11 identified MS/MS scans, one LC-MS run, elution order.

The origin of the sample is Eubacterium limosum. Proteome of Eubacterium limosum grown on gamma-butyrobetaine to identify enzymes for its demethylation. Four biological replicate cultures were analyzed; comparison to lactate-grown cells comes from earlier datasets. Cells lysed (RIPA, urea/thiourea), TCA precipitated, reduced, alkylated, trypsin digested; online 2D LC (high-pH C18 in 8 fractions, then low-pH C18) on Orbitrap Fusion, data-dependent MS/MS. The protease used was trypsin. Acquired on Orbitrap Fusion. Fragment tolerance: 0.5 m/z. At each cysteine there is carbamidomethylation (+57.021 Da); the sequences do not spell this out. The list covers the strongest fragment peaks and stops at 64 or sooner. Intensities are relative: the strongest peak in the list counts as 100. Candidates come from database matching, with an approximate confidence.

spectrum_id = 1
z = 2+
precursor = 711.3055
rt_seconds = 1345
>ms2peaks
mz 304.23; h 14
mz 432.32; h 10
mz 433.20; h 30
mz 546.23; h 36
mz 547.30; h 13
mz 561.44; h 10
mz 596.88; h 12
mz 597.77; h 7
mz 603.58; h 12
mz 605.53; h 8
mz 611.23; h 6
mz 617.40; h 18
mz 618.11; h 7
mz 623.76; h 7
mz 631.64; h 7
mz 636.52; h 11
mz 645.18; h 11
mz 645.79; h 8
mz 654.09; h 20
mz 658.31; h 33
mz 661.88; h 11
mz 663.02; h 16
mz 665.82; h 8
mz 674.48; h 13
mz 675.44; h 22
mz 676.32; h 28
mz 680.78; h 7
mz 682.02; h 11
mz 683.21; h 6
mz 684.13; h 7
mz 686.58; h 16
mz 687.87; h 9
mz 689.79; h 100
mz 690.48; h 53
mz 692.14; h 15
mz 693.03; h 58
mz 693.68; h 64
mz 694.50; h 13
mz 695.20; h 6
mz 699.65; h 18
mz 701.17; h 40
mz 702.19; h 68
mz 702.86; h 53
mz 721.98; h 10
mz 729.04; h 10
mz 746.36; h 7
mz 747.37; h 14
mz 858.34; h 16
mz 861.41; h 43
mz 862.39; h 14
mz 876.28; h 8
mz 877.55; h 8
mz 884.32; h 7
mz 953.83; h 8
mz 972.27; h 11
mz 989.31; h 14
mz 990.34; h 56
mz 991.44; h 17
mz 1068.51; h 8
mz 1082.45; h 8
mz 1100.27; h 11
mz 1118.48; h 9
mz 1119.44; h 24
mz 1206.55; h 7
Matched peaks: 702.19 -> precursor-18^2+; 990.34 -> y8; 861.41 -> y7; 546.23 -> y4; 658.31 -> b7-18 or y5-17; 433.20 -> y3; 676.32 -> b7; 1119.44 -> y9; 675.44 -> y5; 991.44 -> y8 isotope; 858.34 -> b9-18; 304.23 -> y2; 747.37 -> b8; 989.31 -> b10; 862.39 -> y7 isotope; 547.30 -> y4 isotope; 432.32 -> b5; 1118.48 -> b11; 876.28 -> b9; 746.36 -> y6; 1206.55 -> y10
Ranked matches:
1. GGTSEEDAELEER 0.99
PTMs: none
Theoretical neutral mass: 1420.5954 Da
Matched intensity: 39%
Cleavages seen: 9 of 12
Protein match: Anthranilate synthase component 1 (trpE, A0AAC9QWH0)
Protein positions: 309-321
Taxon: Eubacterium limosum

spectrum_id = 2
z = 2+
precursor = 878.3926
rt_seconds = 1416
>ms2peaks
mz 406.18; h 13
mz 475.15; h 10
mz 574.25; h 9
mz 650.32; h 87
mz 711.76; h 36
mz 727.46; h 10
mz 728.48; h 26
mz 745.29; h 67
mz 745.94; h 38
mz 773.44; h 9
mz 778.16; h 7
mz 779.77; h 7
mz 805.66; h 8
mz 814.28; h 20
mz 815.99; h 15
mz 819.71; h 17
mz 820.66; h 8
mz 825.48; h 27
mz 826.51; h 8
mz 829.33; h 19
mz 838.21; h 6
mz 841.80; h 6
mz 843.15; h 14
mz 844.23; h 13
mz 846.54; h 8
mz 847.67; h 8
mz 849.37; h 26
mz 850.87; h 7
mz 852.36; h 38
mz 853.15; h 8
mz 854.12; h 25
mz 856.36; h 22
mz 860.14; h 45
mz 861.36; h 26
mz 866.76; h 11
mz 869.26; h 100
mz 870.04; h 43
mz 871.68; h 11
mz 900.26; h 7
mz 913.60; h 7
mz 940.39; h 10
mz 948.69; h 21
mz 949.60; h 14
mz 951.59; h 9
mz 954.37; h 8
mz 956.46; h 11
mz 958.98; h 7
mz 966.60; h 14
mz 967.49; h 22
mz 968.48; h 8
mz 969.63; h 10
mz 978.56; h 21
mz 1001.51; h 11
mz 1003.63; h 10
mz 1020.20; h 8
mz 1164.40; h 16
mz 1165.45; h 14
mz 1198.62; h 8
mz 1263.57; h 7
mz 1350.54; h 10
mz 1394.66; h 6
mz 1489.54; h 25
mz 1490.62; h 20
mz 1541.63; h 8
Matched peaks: 869.26 -> precursor-18^2+; 650.32 -> y5; 745.29 -> y12^2+; 1489.54 -> y12; 856.36 -> b7; 1490.62 -> y12 isotope; 1164.40 -> y9; 1165.45 -> y9 isotope; 406.18 -> y3; 1001.51 -> y8; 475.15 -> b4-18; 1350.54 -> b11; 574.25 -> b5-18; 1263.57 -> y10; 900.26 -> y7; 838.21 -> b7-18
Ranked matches:
1. EHPEVYTHLEDCAR 0.99
PTMs: only the fixed ones
Theoretical neutral mass: 1754.7682 Da
Matched intensity: 36%
Cleavages seen: 7 of 13
Protein match: Glutamate-1-semialdehyde 2,1-aminomutase (hemL, A0AAC9QZ25)
Protein positions: 319-332
Taxon: Eubacterium limosum

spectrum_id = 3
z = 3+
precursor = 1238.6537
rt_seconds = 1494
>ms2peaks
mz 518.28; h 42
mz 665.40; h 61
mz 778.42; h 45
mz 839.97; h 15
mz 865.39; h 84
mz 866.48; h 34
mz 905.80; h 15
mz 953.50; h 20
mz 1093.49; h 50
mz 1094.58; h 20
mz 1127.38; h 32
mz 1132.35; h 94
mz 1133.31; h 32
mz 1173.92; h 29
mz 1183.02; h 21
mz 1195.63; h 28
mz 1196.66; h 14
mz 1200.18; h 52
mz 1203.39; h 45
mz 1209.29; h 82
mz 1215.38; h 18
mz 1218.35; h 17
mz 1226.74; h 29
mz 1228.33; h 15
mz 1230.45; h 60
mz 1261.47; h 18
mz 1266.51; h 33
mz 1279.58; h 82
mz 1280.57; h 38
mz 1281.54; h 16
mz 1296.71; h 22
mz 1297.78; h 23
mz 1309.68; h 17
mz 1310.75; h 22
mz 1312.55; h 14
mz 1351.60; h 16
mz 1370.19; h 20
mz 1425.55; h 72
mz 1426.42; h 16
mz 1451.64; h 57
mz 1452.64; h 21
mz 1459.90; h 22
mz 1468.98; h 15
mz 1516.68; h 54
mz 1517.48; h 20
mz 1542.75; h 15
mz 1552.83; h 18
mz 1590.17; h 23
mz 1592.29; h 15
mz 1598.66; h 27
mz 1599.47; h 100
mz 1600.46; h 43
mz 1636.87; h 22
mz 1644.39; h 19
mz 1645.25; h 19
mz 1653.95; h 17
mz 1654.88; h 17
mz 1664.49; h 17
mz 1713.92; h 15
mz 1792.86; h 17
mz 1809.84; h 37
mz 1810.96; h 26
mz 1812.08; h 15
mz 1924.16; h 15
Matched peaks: 1132.35 -> b22^2+; 865.39 -> y7; 1279.58 -> y11; 1209.29 -> b24-18^2+; 1425.55 -> b28^2+; 665.40 -> y5; 1451.64 -> y13; 1093.49 -> y9; 1203.39 -> y23^2+; 778.42 -> y6; 518.28 -> y4; 1280.57 -> y11 isotope; 1809.84 -> b18; 866.48 -> y7 isotope; 1598.66 -> b31^2+; 1810.96 -> b18 isotope; 1459.90 -> b29-18^2+; 1183.02 -> b23^2+; 1452.64 -> y13 isotope; 1094.58 -> y9 isotope; 1644.39 -> y31^2+; 1309.68 -> b12; 1792.86 -> y34^2+; 1218.35 -> b24^2+; 1654.88 -> b16 isotope; 1653.95 -> b16; 1592.29 -> y30-17^2+ or y30-18^2+; 905.80 -> b18^2+; 1468.98 -> b29^2+; 839.97 -> y15^2+
Ranked matches:
1. EAILSPLLETEIDGATGVLLNITAGEDLSLFEVDR 0.90
PTMs: none
Theoretical neutral mass: 3712.9299 Da
Matched intensity: 55%
Cleavages seen: 14 of 34
Protein match: Cell division protein FtsZ (ftsZ, A0AAC9QXG7)
Protein positions: 243-277
Taxon: Eubacterium limosum

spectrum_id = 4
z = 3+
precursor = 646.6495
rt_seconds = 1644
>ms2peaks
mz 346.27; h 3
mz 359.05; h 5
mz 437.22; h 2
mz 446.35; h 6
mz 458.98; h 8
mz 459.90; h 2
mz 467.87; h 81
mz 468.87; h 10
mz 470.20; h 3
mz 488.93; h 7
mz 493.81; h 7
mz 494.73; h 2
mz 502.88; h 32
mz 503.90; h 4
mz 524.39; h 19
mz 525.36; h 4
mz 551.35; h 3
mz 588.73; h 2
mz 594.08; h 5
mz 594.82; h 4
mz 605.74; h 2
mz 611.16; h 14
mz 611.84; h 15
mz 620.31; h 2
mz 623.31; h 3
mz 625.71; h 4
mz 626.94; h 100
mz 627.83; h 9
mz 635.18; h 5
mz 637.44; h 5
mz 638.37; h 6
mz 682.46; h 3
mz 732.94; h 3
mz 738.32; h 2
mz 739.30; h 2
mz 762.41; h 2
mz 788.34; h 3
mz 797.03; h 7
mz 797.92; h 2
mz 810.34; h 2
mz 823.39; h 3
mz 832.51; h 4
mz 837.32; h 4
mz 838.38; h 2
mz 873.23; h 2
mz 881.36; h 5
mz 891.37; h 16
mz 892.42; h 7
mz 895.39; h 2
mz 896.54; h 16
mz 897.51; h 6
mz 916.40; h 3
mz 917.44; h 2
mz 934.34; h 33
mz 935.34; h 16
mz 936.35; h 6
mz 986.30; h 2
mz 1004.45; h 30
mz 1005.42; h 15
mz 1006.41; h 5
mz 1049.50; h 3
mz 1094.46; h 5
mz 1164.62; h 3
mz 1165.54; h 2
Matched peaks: 467.87 -> y8^2+; 934.34 -> y8; 502.88 -> b8^2+; 1004.45 -> b8; 524.39 -> y9^2+; 891.37 -> b7; 935.34 -> y8 isotope; 896.54 -> b15^2+; 1005.42 -> b8 isotope; 458.98 -> y8-18^2+ or y8-17^2+; 892.42 -> b7 isotope; 832.51 -> b14^2+; 837.32 -> y7; 551.35 -> b9^2+; 732.94 -> b12^2+; 346.27 -> y3; 682.46 -> b11^2+; 762.41 -> b6; 838.38 -> y7 isotope; 588.73 -> y10^2+
Ranked matches:
1. ERIESFELPDM(+15.99)TQAQK 0.99
PTMs: oxidation on M11
Theoretical neutral mass: 1936.9200 Da
Matched intensity: 50%
Cleavages seen: 9 of 15
Protein match: Trimethylamine methyltransferase (B2M23_02255, A0AAC9QRJ9)
Protein positions: 455-470
Taxon: Eubacterium limosum

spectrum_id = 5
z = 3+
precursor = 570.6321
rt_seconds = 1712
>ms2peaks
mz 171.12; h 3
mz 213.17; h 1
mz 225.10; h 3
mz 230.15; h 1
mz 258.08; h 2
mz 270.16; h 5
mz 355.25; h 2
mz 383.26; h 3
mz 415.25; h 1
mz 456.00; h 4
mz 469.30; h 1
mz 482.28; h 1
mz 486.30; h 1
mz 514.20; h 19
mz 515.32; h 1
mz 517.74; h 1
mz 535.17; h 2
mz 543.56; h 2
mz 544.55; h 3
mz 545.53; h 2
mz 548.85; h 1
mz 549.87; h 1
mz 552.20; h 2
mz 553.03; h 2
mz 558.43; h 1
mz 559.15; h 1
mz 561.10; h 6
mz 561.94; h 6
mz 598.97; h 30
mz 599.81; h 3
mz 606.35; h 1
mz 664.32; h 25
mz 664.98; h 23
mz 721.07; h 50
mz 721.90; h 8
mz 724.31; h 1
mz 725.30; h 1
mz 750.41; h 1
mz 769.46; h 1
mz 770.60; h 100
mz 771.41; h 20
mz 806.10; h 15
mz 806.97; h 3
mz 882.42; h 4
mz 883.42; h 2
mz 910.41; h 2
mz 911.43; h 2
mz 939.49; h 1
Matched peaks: 770.60 -> y14^2+; 721.07 -> y13^2+; 598.97 -> y11^2+; 664.32 -> y12^2+; 514.20 -> b5; 806.10 -> y15^2+; 270.16 -> b3; 171.12 -> b2; 383.26 -> b4; 515.32 -> b5 isotope
Ranked matches:
1. VAVIMGSDSDFDVVKK 0.90
PTMs: none
Theoretical neutral mass: 1708.8706 Da
Matched intensity: 67%
Cleavages seen: 5 of 15
Protein match: N5-carboxyaminoimidazole ribonucleotide mutase (purE, A0A0U3EGU2)
Protein positions: 4-19
Taxon: Eubacterium limosum

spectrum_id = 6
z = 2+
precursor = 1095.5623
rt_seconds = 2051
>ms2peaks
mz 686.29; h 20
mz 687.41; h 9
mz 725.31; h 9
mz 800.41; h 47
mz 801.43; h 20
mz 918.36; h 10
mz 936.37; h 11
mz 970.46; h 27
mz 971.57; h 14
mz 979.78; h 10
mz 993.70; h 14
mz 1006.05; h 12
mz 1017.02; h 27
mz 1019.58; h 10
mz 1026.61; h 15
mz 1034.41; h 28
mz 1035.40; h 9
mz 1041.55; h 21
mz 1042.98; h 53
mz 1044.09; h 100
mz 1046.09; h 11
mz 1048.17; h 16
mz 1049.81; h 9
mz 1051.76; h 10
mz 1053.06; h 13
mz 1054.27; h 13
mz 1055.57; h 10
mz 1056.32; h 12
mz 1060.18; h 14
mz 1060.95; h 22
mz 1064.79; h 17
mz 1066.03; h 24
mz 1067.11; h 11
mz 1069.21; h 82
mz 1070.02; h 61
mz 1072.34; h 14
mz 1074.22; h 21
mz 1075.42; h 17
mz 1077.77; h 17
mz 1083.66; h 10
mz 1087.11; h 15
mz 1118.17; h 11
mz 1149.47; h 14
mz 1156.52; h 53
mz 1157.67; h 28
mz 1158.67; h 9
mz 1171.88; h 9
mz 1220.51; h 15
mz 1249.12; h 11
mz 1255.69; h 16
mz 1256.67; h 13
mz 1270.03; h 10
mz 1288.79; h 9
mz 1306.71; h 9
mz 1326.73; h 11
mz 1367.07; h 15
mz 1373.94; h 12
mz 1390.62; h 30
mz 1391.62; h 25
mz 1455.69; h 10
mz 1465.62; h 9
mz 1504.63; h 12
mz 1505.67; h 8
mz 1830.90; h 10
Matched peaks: 1156.52 -> y11; 800.41 -> y7; 1390.62 -> b13; 1034.41 -> b9; 1157.67 -> y11 isotope; 970.46 -> y9; 1391.62 -> b13 isotope; 1041.55 -> y10; 801.43 -> y7 isotope; 686.29 -> y6; 1255.69 -> y12; 1220.51 -> b11; 971.57 -> y9 isotope; 1149.47 -> b10; 1256.67 -> y12 isotope; 1504.63 -> b14; 1326.73 -> y13; 1455.69 -> y14; 918.36 -> b8-17; 687.41 -> y6 isotope; 1035.40 -> b9 isotope; 1505.67 -> b14 isotope
Ranked matches:
1. IVNMNYEAVDAGINPDILTK 0.90
PTMs: none
Theoretical neutral mass: 2189.1038 Da
Matched intensity: 36%
Cleavages seen: 8 of 19
Protein match: Pyruvate:ferredoxin oxidoreductase (nifJ, A0AAC9W427)
Protein positions: 596-615
Taxon: Eubacterium limosum

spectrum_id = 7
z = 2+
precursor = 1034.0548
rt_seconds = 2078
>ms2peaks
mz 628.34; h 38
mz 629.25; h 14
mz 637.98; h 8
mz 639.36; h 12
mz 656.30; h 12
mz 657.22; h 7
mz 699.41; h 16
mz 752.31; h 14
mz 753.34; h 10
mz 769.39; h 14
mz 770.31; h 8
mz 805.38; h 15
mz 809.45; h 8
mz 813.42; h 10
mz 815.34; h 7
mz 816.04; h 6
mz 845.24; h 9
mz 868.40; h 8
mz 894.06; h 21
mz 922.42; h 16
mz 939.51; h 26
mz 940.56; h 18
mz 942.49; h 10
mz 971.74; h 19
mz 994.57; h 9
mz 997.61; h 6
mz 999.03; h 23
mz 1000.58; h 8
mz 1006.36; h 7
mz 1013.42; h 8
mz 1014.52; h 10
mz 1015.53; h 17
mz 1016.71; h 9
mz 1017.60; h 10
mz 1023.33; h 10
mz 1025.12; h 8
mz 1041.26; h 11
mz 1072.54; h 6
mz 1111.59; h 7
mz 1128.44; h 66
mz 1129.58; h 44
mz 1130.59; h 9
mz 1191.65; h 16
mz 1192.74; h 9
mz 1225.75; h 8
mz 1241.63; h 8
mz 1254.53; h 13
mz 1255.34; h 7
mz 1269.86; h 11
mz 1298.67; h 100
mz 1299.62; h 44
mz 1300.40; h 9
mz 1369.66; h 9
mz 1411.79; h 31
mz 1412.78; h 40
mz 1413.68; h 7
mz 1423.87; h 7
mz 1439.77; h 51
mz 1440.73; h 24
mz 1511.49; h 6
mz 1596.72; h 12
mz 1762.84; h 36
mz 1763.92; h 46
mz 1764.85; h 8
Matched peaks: 1298.67 -> y13; 1128.44 -> y11; 1439.77 -> b14; 1763.92 -> b17 isotope; 1129.58 -> y11 isotope; 1299.62 -> y13 isotope; 628.34 -> y6; 1762.84 -> b17; 1411.79 -> y14; 939.51 -> b9; 1440.73 -> b14 isotope; 999.03 -> y19^2+; 940.56 -> b9 isotope; 699.41 -> y7; 922.42 -> b9-17; 769.39 -> b7; 752.31 -> b7-17; 629.25 -> y6 isotope; 1254.53 -> b12; 639.36 -> b6-17; 656.30 -> b6; 813.42 -> y8; 942.49 -> y9; 1025.12 -> precursor-18^2+; 770.31 -> b7 isotope; 1013.42 -> y10; 868.40 -> y17-18^2+; 1241.63 -> y12; 809.45 -> b8-17; 1255.34 -> b12 isotope; 1111.59 -> y11-17; 657.22 -> b6 isotope
Ranked matches:
1. AEIENVIGLDAENAPLISAK 0.99
PTMs: none
Theoretical neutral mass: 2066.0895 Da
Matched intensity: 68%
Cleavages seen: 11 of 19
Protein match: Elongation factor 4 (lepA, A0ABT5ULG5)
Protein positions: 149-168
Taxon: Eubacterium limosum

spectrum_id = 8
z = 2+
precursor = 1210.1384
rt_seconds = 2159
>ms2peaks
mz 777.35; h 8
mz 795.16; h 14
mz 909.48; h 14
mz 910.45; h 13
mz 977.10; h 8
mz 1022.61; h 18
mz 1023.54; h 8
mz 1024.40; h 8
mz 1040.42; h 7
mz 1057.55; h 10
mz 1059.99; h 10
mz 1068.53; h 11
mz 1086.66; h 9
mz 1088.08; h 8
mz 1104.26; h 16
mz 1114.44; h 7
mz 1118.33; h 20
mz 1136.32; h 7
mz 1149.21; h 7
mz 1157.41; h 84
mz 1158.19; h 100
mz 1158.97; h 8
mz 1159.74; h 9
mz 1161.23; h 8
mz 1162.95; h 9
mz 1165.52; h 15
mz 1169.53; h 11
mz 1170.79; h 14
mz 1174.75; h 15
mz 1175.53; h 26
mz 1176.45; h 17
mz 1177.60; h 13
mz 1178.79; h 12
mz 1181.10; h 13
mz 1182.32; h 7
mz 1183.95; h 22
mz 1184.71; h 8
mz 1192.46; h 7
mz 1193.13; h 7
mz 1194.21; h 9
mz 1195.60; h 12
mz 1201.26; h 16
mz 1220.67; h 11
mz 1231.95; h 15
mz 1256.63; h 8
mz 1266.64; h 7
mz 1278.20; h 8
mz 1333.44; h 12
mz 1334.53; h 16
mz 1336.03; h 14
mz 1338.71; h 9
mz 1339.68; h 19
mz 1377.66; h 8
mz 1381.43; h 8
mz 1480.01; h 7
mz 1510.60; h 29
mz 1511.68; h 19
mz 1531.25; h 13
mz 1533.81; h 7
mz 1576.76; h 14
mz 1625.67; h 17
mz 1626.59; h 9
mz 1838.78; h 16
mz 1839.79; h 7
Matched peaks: 1510.60 -> y13 or b15; 1118.33 -> y20^2+; 1022.61 -> y8; 1625.67 -> y14; 1201.26 -> precursor-18^2+; 1838.78 -> y16; 1174.75 -> y21^2+; 795.16 -> y6; 909.48 -> b9 or y7; 1195.60 -> b12; 1338.71 -> y11; 1626.59 -> y14 isotope; 1023.54 -> y8 isotope; 1839.79 -> y16 isotope
Ranked matches:
1. AIGIILNVDGDNSDLNELLQHR 0.90
PTMs: none
Theoretical neutral mass: 2418.2503 Da
Matched intensity: 22%
Cleavages seen: 8 of 21
Protein match: Glucose-1-phosphate adenylyltransferase subunit GlgD (glgD, A0AAC9QTD6)
Protein positions: 4-25
Taxon: Eubacterium limosum

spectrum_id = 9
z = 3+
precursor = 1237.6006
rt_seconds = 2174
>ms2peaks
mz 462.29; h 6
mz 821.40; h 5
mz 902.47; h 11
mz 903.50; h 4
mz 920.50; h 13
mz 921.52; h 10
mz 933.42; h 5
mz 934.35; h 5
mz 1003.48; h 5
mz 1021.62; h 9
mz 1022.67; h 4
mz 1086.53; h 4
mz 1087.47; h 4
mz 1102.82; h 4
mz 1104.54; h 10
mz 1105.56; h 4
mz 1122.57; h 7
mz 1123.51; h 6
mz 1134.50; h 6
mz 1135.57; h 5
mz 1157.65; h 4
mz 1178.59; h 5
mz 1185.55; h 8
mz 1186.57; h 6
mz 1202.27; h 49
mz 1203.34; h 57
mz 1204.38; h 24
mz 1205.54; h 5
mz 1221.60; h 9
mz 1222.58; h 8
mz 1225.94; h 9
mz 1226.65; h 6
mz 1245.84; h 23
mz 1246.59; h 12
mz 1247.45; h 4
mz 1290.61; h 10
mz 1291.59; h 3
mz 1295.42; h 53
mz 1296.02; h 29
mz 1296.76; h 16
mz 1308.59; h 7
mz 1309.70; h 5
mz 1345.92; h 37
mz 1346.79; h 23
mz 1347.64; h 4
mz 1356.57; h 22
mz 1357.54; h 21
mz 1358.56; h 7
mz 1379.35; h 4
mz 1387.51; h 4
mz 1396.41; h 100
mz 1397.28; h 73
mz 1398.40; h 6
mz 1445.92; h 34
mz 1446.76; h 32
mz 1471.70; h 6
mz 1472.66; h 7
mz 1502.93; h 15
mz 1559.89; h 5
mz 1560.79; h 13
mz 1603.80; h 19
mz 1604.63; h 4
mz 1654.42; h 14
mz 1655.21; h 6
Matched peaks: 1396.41 -> y25^2+; 1295.42 -> y23^2+; 1202.27 -> y21^2+; 1345.92 -> y24^2+; 1445.92 -> y26^2+; 1245.84 -> y22^2+; 1356.57 -> y12; 1357.54 -> y12 isotope; 920.50 -> b9; 902.47 -> b9-18; 1290.61 -> b13-18; 1104.54 -> b11-18; 1021.62 -> b10 or y18^2+; 1221.60 -> b12; 1222.58 -> b12 isotope; 1122.57 -> b11; 1308.59 -> b13; 462.29 -> y4; 1471.70 -> y13; 1123.51 -> b11 isotope; 1226.65 -> b23^2+; 1559.89 -> y28^2+; 933.42 -> y9; 1309.70 -> b13 isotope; 821.40 -> b8; 1003.48 -> b10-18; 903.50 -> b9-18 isotope; 1105.56 -> b11-18 isotope; 1291.59 -> b13-18 isotope
Ranked matches:
1. GALYTSDLVTTVSPTYAEELKDPYYGEGLDGVMR 0.90
PTMs: none
Theoretical neutral mass: 3709.7709 Da
Matched intensity: 52%
Cleavages seen: 12 of 33

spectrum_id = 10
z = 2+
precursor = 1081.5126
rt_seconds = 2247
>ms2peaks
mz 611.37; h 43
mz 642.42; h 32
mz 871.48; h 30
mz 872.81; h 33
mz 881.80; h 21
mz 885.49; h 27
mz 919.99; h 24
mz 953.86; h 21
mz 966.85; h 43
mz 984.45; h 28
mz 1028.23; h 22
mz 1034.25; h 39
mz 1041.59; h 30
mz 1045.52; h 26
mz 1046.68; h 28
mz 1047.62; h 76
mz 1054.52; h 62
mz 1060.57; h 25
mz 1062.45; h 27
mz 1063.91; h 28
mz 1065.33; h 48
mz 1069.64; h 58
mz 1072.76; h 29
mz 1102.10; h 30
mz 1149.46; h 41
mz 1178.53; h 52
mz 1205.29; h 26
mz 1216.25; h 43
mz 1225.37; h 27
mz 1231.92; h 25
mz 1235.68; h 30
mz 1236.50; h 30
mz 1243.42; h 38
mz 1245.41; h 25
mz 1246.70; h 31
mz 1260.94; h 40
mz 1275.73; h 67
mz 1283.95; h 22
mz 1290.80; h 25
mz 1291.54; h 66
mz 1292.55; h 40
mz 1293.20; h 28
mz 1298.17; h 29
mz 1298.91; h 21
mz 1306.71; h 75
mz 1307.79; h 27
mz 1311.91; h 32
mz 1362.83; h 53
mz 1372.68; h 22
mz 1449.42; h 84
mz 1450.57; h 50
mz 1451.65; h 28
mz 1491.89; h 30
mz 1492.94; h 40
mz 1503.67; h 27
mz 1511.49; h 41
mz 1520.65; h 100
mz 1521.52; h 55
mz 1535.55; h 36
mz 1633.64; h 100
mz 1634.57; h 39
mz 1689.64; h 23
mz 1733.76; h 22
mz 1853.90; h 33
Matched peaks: 1520.65 -> y13; 1633.64 -> y14; 1449.42 -> y12; 1291.54 -> y10; 1521.52 -> y13 isotope; 1362.83 -> y11; 1178.53 -> y9; 1450.57 -> y12 isotope; 1292.55 -> y10 isotope; 1634.57 -> y14 isotope; 1243.42 -> b12; 642.42 -> b6; 871.48 -> b9; 1072.76 -> precursor-18^2+; 984.45 -> b10; 1503.67 -> b14; 1062.45 -> y8-17; 1689.64 -> b16; 1372.68 -> b13
Ranked matches:
1. DKDAVLASALVCEMADYYK 0.99
PTMs: only the fixed ones
Theoretical neutral mass: 2161.0071 Da
Matched intensity: 36%
Cleavages seen: 10 of 18

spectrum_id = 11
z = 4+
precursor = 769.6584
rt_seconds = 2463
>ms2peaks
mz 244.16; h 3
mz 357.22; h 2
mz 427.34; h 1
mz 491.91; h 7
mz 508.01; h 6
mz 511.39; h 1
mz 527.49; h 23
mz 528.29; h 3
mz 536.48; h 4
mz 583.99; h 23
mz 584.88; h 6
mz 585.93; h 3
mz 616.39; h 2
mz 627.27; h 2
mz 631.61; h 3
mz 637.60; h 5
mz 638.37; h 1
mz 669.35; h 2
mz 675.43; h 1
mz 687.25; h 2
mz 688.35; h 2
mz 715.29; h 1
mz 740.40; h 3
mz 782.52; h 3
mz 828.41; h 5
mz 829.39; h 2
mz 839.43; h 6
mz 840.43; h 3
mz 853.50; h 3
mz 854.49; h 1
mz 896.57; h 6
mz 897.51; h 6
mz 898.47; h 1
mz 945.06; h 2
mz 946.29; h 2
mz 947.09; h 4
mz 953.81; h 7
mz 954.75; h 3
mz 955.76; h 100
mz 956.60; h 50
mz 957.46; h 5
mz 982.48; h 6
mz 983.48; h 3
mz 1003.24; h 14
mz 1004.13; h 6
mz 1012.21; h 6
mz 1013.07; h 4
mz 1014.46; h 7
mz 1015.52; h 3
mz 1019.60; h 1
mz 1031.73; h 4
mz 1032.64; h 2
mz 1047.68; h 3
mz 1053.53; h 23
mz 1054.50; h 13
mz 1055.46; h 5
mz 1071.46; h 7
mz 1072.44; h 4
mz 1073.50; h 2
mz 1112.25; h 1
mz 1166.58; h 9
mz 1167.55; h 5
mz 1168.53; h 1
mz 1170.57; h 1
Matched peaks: 955.76 -> y17^2+; 1053.53 -> b11; 527.49 -> b11^2+ or y10-18^2+; 583.99 -> b12^2+; 1003.24 -> b19^2+ or y18-18^2+; 1166.58 -> b12; 1071.46 -> y10; 1014.46 -> y9; 1012.21 -> y18^2+; 982.48 -> b10; 1167.55 -> b12 isotope; 1072.44 -> y10 isotope; 1015.52 -> y9 isotope; 1047.68 -> y19^2+; 983.48 -> b10 isotope; 853.50 -> b9; 782.52 -> b8; 244.16 -> y2; 357.22 -> y3; 1170.57 -> y11; 854.49 -> b9 isotope
Ranked matches:
1. VAVLQGDVAEALPDWEVIVGPTEAMQIPK 0.90
PTMs: none
Theoretical neutral mass: 3074.5998 Da
Matched intensity: 56%
Cleavages seen: 10 of 28